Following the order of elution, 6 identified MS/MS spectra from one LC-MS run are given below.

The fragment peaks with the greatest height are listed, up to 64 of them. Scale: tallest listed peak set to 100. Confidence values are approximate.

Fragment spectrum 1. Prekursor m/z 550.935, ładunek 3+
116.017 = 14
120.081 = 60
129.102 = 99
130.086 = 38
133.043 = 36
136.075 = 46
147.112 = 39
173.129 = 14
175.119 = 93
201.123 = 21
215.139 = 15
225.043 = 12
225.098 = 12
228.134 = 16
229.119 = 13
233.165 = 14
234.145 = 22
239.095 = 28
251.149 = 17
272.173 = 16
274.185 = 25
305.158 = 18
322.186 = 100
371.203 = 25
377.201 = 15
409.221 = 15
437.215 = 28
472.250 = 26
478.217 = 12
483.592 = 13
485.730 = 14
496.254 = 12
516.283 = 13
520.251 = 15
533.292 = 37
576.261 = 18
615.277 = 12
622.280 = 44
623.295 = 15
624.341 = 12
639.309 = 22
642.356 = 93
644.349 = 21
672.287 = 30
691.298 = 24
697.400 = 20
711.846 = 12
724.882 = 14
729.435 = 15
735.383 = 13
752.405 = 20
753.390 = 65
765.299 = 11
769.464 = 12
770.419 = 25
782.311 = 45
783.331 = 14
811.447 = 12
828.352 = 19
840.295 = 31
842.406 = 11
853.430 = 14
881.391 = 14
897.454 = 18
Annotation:
y1	147.112
y2	234.145
y3	371.203
y4	472.250
y6	642.356
y7	770.419
y11^2	623.295
b5	622.280
b6	782.311
b7	881.391
y1-H2O	129.102
y1-NH3	130.086
y6-H2O	624.341
y7-H2O	752.405
y7-NH3	753.390
y7-NH3^2	377.201
int GLTH	409.221
C(cam) immonium	133.043
Y immonium	136.075
Top candidate: KYNTDC(cam)VQGLTHSK
Match probability: 0.99

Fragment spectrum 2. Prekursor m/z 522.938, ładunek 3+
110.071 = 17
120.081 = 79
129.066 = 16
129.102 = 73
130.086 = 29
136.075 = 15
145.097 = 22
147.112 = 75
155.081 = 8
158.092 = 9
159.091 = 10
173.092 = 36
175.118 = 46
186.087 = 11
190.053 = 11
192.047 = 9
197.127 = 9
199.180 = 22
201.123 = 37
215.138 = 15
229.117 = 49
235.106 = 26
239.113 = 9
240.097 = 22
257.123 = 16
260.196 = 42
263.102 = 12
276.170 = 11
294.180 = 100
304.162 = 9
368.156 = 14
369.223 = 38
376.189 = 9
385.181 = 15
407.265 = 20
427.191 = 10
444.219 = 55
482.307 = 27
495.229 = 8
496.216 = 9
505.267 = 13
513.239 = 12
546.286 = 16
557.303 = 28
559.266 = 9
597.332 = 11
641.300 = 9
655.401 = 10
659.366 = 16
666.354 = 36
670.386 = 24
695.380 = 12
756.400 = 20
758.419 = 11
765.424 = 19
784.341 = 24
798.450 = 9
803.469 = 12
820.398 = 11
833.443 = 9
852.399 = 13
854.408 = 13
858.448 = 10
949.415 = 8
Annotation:
y1	175.118
y4	444.219
y5	557.303
y6	670.386
y7	798.450
b2	257.123
b3	385.181
b4	513.239
b5	641.300
y1-NH3	158.092
y4-NH3	427.191
b2-H2O	239.113
b2-NH3	240.097
b3-NH3	368.156
b4-H2O	495.229
b4-NH3	496.216
Top candidate: QQQQQQQILPGDR
Match probability: 0.99

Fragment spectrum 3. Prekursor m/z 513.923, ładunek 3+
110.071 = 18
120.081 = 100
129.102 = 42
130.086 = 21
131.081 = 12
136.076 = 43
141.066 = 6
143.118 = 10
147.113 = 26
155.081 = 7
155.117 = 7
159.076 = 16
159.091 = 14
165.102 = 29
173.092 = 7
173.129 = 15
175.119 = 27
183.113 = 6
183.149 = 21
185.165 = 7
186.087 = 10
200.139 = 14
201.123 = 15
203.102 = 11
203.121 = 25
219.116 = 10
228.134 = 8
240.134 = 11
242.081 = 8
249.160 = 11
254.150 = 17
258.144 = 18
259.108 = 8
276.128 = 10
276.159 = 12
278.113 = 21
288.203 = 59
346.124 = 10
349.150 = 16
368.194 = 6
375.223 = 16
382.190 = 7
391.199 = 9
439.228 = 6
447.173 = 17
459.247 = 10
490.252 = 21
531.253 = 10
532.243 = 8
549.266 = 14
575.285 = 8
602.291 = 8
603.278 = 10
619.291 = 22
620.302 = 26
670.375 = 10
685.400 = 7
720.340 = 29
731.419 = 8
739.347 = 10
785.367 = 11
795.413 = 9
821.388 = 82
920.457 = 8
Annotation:
y1	147.113
y3	375.223
y4	490.252
y5	619.291
y6	720.340
y7	821.388
y8	920.457
b2	159.076
b5	549.266
b6	620.302
y1-H2O	129.102
y1-NH3	130.086
y2-H2O	258.144
b2-H2O	141.066
b3-H2O	254.150
b5-H2O	531.253
b5-NH3	532.243
b6-H2O	602.291
b6-NH3	603.278
a2	131.081
int TED	346.124
int YNA	349.150
int LYN	391.199
int TTED	447.173
Y immonium	136.076
Top candidate: ASLYNAVTTEDVEK
Match probability: 0.99

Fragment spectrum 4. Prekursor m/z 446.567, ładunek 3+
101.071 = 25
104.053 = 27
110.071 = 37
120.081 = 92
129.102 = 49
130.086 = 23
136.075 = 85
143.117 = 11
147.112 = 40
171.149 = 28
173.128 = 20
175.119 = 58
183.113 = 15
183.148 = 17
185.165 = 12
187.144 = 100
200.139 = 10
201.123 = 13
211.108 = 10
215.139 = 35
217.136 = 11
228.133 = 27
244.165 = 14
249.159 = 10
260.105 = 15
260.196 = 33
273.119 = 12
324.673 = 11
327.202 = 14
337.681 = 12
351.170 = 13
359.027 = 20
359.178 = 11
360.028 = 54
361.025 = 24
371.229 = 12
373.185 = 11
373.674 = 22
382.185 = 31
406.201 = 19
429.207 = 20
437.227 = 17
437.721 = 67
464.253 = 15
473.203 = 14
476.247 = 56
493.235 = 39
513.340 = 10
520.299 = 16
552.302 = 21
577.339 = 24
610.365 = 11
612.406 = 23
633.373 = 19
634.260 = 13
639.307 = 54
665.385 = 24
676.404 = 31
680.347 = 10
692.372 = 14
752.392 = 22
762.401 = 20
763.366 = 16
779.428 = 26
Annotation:
y1	175.119
y4	476.247
y5	639.307
y6	752.392
b4	327.202
y2-NH3	273.119
a2	171.149
int VGA	228.133
int GAM	260.105
Q immonium	101.071
M immonium	104.053
Y immonium	136.075
Top candidate: VVGAMQLYSVDR
Match probability: 0.90

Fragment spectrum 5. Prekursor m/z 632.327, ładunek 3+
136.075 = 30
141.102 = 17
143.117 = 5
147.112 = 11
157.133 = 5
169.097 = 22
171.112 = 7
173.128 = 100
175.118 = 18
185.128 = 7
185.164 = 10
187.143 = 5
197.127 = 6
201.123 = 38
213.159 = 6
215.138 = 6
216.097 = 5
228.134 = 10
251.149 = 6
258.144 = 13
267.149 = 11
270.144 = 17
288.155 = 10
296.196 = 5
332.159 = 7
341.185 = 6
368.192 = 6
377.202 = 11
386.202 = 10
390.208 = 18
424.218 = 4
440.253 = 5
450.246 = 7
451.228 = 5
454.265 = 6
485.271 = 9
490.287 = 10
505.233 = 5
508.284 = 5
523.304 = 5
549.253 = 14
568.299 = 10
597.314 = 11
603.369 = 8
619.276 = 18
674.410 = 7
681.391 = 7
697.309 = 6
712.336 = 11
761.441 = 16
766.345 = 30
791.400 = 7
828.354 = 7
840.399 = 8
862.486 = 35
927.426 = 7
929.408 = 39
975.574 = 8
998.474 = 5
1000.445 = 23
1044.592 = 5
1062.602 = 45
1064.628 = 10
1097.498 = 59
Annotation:
y1	175.118
y3	390.208
y4	505.233
y5	619.276
y6	766.345
y7	929.408
y8	1000.445
y9	1097.498
y9^2	549.253
b2	228.134
b4	386.202
b5	485.271
b4-H2O	368.192
b7-H2O	681.391
int SAV	258.144
int PAY	332.159
Y immonium	136.075
Top candidate: VQSAVITVPAYFNDSQR
Match probability: 0.99
Looks chimeric with: HPVSLEQYLMEGSYNK/3 at m/z 632.31, with y1 147.112, y3 424.218, y6 697.309, b7 791.400, y7 828.354

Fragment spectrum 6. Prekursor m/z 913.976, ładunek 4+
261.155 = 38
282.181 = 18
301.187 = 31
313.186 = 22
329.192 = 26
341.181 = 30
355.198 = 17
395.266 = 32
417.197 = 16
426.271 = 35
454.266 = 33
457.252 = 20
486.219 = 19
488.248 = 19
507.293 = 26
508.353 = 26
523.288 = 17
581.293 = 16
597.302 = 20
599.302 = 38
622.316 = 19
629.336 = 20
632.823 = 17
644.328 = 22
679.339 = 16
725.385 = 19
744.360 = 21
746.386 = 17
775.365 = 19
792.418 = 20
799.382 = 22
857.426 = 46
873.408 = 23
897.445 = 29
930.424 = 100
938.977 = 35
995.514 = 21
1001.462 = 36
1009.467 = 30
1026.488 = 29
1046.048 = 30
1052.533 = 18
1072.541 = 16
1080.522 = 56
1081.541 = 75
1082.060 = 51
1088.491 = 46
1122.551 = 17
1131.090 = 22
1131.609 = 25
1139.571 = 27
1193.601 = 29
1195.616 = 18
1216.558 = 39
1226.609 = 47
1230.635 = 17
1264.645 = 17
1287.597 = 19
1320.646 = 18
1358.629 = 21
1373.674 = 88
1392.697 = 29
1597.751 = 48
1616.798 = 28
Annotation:
y6	679.339
y7	792.418
y18^2	938.977
y19^2	995.514
y20^2	1046.048
y21^2	1081.541
y22^2	1131.090
y24^2	1230.635
b5	523.288
b7	725.385
b10	1080.522
b11	1193.601
b11^2	597.302
b12	1264.645
b12^2	632.823
b13	1392.697
b14^2	746.386
y12-NH3^2	644.328
y21-H2O^2	1072.541
int SKP	313.186
int KPVT	426.271
Top candidate: (pyro)-QSKPVTTPEEIAQVATISANGDKDIGNIISDAMKK
Match probability: 0.90
Looks chimeric with: LPSGVFSLEFQDFVNK/2 at m/z 913.97, with y2 261.155, b4 355.198, b5 454.266, y4 507.293, y5 622.316, y7 897.445, y8 1026.488, y9 1139.571, y10 1226.609, b12 1320.646, y11 1373.674, y14 1616.798

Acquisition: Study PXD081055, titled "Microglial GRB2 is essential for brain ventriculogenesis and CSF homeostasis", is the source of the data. The sample was taken from Mus musculus. The study asks how loss of the adaptor protein GRB2 in microglia affects brain development and cerebrospinal fluid homeostasis. Whole brains from control (Grb2 fl/fl) mice and hydrocephalic mice with microglia-specific Grb2 deletion (Cx3cr1-Cre Grb2 fl/fl) were compared by label-free proteomics. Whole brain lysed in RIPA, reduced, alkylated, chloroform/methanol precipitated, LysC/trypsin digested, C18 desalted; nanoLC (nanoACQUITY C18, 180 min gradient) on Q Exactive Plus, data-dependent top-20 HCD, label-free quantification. The sample: material: whole brain; genotype: wild type (Grb2 fl/fl control). Protease used: trypsin. Spectra were acquired by HCD fragmentation; the instrument was Q Exactive Plus.